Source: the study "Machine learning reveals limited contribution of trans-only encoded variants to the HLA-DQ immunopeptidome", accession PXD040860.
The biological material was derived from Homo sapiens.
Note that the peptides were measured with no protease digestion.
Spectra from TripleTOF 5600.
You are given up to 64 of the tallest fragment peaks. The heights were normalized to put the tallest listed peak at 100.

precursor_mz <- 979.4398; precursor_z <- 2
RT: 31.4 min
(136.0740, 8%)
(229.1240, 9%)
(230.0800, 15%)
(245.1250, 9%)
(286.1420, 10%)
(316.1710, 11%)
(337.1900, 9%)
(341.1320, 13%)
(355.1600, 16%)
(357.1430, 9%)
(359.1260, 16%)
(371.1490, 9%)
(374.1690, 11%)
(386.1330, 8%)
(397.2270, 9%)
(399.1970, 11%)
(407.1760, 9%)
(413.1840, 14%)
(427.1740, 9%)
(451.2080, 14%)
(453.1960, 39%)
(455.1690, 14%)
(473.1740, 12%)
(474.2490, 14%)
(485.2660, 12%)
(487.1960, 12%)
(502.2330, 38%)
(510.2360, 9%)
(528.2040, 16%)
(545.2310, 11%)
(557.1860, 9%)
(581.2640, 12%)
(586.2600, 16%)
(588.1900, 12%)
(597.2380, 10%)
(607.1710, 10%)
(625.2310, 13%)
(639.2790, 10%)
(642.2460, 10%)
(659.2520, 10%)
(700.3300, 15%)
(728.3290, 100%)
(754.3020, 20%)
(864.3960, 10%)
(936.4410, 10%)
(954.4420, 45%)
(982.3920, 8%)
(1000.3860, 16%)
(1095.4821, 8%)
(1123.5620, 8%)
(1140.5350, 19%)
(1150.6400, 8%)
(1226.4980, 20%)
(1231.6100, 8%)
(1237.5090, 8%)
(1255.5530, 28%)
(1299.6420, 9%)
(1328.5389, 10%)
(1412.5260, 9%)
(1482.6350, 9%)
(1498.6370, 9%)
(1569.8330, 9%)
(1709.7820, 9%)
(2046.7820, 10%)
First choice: FPAGEPEPEWDNENDIV - almost certain, 98%
Mods: none
Elemental formula: C87H120N20O32
Theoretical neutral mass: 1956.8378 Da
Mass error: +13.9 ppm
Bond coverage: 8 of 16
Protein match: Plasma membrane calcium-transporting ATPase 1 (ATP2B1, P20020)
Species: Homo sapiens
Observed mass: 1956.865 Da
Residues the ladder does not order: F1-P2, G4-E5, P6-E7, P8-E9, N12-E13, N14-V17
Matched peaks:
(136.0740, 8%) (?)
(229.1240, 9%) (?)
(230.0800, 15%) (?)
(245.1250, 9%) (b2)
(286.1420, 10%) (?)
(316.1710, 11%) (b3)
(337.1900, 9%) (?)
(341.1320, 13%) (?)
(355.1600, 16%) (?)
(357.1430, 9%) (?)
(359.1260, 16%) (int DNE)
(371.1490, 9%) (?)
(374.1690, 11%) (?)
(386.1330, 8%) (?)
(397.2270, 9%) (?)
(399.1970, 11%) (?)
(407.1760, 9%) (?)
(413.1840, 14%) (int PEW)
(427.1740, 9%) (?)
(451.2080, 14%) (?)
(453.1960, 39%) (?)
(455.1690, 14%) (?)
(473.1740, 12%) (int DNEN)
(474.2490, 14%) (a5)
(485.2660, 12%) (?)
(487.1960, 12%) (?)
(502.2330, 38%) (b5)
(510.2360, 9%) (?)
(528.2040, 16%) (?)
(545.2310, 11%) (?)
(557.1860, 9%) (?)
(581.2640, 12%) (b6-H2O)
(586.2600, 16%) (?)
(588.1900, 12%) (?)
(597.2380, 10%) (?)
(607.1710, 10%) (?)
(625.2310, 13%) (?)
(639.2790, 10%) (int PEPEW)
(642.2460, 10%) (?)
(659.2520, 10%) (?)
(700.3300, 15%) (?)
(728.3290, 100%) (b7)
(754.3020, 20%) (?)
(864.3960, 10%) (?)
(936.4410, 10%) (b9-H2O)
(954.4420, 45%) (b9)
(982.3920, 8%) (?)
(1000.3860, 16%) (?)
(1095.4821, 8%) (?)
(1123.5620, 8%) (?)
(1140.5350, 19%) (b10)
(1150.6400, 8%) (?)
(1226.4980, 20%) (?)
(1231.6100, 8%) (?)
(1237.5090, 8%) (b11-H2O)
(1255.5530, 28%) (b11)
(1299.6420, 9%) (?)
(1328.5389, 10%) (?)
(1412.5260, 9%) (?)
(1482.6350, 9%) (?)
(1498.6370, 9%) (b13)
(1569.8330, 9%) (?)
(1709.7820, 9%) (?)
(2046.7820, 10%) (?)